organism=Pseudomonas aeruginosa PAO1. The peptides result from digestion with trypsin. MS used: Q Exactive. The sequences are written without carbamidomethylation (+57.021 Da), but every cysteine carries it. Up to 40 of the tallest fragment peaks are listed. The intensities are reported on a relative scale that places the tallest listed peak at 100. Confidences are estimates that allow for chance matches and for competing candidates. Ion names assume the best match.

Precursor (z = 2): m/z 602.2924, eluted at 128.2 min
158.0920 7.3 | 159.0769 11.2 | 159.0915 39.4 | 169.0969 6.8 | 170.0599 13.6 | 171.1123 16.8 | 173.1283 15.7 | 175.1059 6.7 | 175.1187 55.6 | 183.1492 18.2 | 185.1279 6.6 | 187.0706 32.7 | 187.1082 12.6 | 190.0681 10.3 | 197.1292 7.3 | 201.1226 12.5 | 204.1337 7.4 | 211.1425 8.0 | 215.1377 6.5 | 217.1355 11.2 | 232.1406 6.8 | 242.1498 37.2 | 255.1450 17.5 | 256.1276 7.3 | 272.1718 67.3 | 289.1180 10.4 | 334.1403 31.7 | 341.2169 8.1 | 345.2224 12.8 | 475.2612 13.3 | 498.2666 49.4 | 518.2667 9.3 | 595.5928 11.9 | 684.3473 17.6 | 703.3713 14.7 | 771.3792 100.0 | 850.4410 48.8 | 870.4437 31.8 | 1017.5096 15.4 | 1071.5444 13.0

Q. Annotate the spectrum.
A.
771.3792 → y6
272.1718 → y2
175.1187 → y1
498.2666 → y4
159.0915 → Imm-W
187.0706 → b2
870.4437 → y7
334.1403 → b3
684.3473 → y5
255.1450 → y2-NH3
1017.5096 → y8
187.1082 → internal VS
159.0769 → a2
158.0920 → y1-NH3
169.0969 → internal VS-H2O

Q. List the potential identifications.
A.
- DAFVSWPEPR (99%)

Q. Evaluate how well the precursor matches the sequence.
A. With a calculated m/z of 602.2933, the error comes to -1.5 ppm.

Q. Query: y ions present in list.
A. y1, y2, y4, y5, y6, y7 and y8.

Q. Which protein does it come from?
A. N-acetylmuramate/N-acetylglucosamine kinase (amgK, Q9I5U1), residues 235 to 244.

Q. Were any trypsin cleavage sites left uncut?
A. Zero.